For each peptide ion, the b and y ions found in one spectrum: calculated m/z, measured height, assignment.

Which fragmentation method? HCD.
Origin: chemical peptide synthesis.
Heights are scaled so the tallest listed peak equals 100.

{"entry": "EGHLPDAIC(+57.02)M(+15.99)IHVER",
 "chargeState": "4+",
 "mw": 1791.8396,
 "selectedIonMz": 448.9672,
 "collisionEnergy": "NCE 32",
 "mzs": [175.119,270.648,304.162,320.818,324.130,327.190,358.513,400.708,403.230,437.214,452.885,480.723,534.267,537.265,540.289,572.784,630.297,649.294,653.373,678.824,720.331,800.408,833.415,960.439],
 "intensities": [19,15,19,4,31,7,4,12,35,20,1,100,2,16,70,5,3,8,46,2,24,8,1,7],
 "annotation": ["y1","y4 2+","y2","y7 3+","b3","y5 2+","y8 3+","y6 2+","y3","b4","y11 3+","y7 2+","b5","y8 2+","y4","y9 2+","y10 2+","b6","y5","y11 2+","b7","y6","b8","y7"]}

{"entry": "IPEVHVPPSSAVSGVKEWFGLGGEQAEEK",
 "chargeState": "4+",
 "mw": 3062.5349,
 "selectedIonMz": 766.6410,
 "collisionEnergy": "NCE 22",
 "mzs": [395.682,424.193,476.235,480.735,509.246,522.280,557.798,582.780,604.294,607.332,634.004,650.848,675.382,679.359,702.034,728.893,733.336,739.728,758.735,790.358,797.061,847.379,853.923,857.462,863.443,882.434,925.950,950.502,960.463,975.484,984.158,1011.002,1017.485,1024.036,1052.547,1054.518,1109.089,1114.589],
 "intensities": [3,19,8,19,14,3,25,8,11,31,3,8,31,3,19,8,8,17,6,25,39,100,6,6,3,28,72,19,6,19,14,3,25,17,78,6,11,11],
 "annotation": ["y7 2+","y8 2+","y4","y9 2+","y10 2+","b10 2+","b11 2+","y11 2+","y5","b12 2+","b18 3+","b13 2+","b6","b14 2+","b20 3+","b15 2+","y6","b21 3+","b22 3+","y7","y23 3+","y8","y15 2+","b17 2+","b25 3+","y16 2+","y17 2+","b18 2+","y9","y18 2+","y28 3+","y19 2+","y10","b19 2+","b20 2+","y20 2+","b21 2+","b11"]}

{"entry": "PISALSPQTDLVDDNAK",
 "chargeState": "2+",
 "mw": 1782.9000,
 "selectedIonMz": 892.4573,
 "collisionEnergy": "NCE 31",
 "mzs": [147.113,211.144,218.150,298.176,332.193,369.213,447.220,482.297,562.247,569.329,608.296,651.812,661.315,774.399,889.426,990.474,1010.515,1118.532,1215.585,1302.617,1415.701,1486.738,1573.770],
 "intensities": [9,39,5,47,9,70,17,21,29,22,15,6,17,18,12,14,2,5,100,54,10,5,11],
 "annotation": ["y1","b2","y2","b3","y3","b4","y4","b5","y5","b6","y11 2+","y12 2+","y6","y7","y8","y9","b10","y10","y11","y12","y13","y14","y15"]}

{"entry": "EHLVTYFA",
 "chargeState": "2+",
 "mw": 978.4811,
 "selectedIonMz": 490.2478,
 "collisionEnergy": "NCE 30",
 "mzs": [237.123,267.109,380.193,479.261,580.309,743.372,890.441],
 "intensities": [100,35,46,40,48,87,10],
 "annotation": ["y2","b2","b3","b4","b5","b6","b7"]}

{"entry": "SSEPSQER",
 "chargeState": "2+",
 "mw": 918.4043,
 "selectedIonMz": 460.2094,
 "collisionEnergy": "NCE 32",
 "mzs": [175.071,175.119,304.162,308.656,432.220,519.252,616.305,745.348],
 "intensities": [9,9,6,24,5,15,100,12],
 "annotation": ["b2","y1","y2","y5 2+","y3","y4","y5","y6"]}

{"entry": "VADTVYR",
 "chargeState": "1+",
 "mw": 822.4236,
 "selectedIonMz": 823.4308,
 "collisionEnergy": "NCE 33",
 "mzs": [175.119,286.140,338.182,387.187,486.256,538.298,653.325],
 "intensities": [39,6,6,25,16,100,5],
 "annotation": ["y1","b3","y2","b4","b5","y4","y5"]}

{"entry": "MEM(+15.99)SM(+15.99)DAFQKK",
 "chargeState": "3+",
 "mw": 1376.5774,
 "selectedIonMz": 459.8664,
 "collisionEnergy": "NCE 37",
 "mzs": [147.113,261.090,275.208,275.671,311.190,368.703,403.266,408.126,442.221,485.737,495.158,550.335,559.254,621.372,736.399,757.220,883.434,970.466],
 "intensities": [75,42,100,16,22,3,36,26,8,21,15,99,4,68,76,15,10,19],
 "annotation": ["y1","b2","y2","y4 2+","y5 2+","y6 2+","y3","b3","y7 2+","y8 2+","b4","y4","y9 2+","y5","y6","b6","y7","y8"]}

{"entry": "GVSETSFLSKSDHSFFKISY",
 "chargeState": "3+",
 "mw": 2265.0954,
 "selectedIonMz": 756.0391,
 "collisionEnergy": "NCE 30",
 "mzs": [157.097,182.081,244.129,269.113,373.172,382.197,474.219,510.292,514.764,657.361,723.357,779.899,804.429,821.404,853.433,891.461,896.949,908.436,942.960,947.473,1011.994,1028.520,1055.510,1445.706],
 "intensities": [86,23,36,60,10,7,9,23,16,10,30,20,14,10,30,8,49,9,11,60,13,10,100,10],
 "annotation": ["b2","y1","b3","y2","b4","y3","b5","y4","y8 2+","y5","y12 2+","y13 2+","y6","b8","y14 2+","y7","y15 2+","b9","b17 2+","y16 2+","y17 2+","y8","y18 2+","y12"]}

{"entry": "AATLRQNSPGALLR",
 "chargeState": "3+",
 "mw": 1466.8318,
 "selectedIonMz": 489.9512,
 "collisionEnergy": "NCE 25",
 "mzs": [143.081,244.129,313.703,357.213,378.212,421.728,470.254,472.324,478.270,513.314,529.346,556.320,612.862,626.398,641.373,663.386,698.905,713.430,755.416,827.473,842.448],
 "intensities": [20,6,59,6,5,19,2,4,17,3,26,11,21,100,5,88,11,5,8,1,17],
 "annotation": ["b2","b3","y6 2+","b4","b7 2+","b8 2+","b9 2+","y4","y9 2+","b5","y5","y10 2+","y11 2+","y6","b6","y12 2+","y13 2+","y7","b7","y8","b8"]}